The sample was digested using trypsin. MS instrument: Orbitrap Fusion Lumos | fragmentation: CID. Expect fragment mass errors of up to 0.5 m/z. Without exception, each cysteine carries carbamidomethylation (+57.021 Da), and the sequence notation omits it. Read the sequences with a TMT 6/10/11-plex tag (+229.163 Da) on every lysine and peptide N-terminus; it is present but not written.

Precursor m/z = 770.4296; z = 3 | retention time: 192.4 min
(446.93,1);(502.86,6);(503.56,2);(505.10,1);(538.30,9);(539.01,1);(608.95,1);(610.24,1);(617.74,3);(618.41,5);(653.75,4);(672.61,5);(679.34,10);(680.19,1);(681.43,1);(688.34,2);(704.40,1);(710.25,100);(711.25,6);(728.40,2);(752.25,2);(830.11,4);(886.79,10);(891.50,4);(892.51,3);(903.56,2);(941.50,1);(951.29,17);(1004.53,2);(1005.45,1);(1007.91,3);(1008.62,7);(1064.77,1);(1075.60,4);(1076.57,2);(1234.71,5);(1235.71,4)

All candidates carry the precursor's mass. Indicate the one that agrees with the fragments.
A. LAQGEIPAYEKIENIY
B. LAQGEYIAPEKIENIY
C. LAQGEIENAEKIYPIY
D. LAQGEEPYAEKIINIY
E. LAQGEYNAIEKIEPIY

B, namely LAQGEYIAPEKIENIY. Counting the matched b and y ions gives 9 for A, 16 for B, 3 for C, 4 for D and 8 for E.

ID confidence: 99%
Labelled peaks:
538.30	y4
1008.62	y6
1234.71	y8
617.74	y8²⁺
710.25	y10²⁺
728.40	b5
891.50	b6
1004.53	b7
502.86	b7²⁺
1075.60	b8
830.11	b11²⁺
886.79	b12²⁺
951.29	b13²⁺
892.51	b6 isotope
1005.45	b7 isotope
1076.57	b8 isotope
1235.71	y8 isotope